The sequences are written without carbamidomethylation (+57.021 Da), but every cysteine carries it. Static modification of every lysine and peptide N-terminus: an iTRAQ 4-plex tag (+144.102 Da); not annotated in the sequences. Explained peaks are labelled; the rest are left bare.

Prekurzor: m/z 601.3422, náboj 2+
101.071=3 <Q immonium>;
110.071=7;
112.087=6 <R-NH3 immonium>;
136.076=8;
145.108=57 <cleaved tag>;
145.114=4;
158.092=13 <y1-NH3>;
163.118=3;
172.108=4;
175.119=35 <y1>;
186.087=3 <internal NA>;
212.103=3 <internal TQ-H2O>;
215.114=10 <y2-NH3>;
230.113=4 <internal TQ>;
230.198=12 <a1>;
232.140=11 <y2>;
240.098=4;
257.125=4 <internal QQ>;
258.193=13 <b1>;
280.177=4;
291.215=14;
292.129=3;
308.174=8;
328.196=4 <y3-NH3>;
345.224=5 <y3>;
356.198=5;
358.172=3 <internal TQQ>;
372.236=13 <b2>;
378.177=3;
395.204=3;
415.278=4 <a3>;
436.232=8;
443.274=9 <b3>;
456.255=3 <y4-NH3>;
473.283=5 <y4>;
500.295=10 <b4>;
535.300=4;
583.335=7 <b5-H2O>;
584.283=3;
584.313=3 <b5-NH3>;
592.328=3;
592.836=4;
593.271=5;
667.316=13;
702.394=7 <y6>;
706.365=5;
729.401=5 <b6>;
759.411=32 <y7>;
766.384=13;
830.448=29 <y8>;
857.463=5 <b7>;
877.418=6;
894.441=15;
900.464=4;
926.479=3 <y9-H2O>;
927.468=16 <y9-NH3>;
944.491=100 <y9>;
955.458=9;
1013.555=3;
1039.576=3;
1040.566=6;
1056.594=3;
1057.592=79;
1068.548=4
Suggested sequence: INAGTQQLGR
Chance of being right: 0.99
Other contenders: nothing close
PTMs: only the fixed ones; Chemical formula: C47[13C]3H88N17[15N]O16; Theoretical neutral mass: 1200.6697 Da; Precursor error: +0.1 ppm; Matched intensity: 63%; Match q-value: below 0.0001; Protein match: Regulator of G-protein signaling 22 (Rgs22, G3UYX5); Protein's organism: Mus musculus; Order not fixed by the main ion series: T5-Q6

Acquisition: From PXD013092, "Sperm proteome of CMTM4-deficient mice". Origin (species): Mus musculus. Sample details: material: sperm; itraq mix: Cmtm4 knockout and wild type. Protein cleavage by trypsin. What were the spectra measured on? Q Exactive.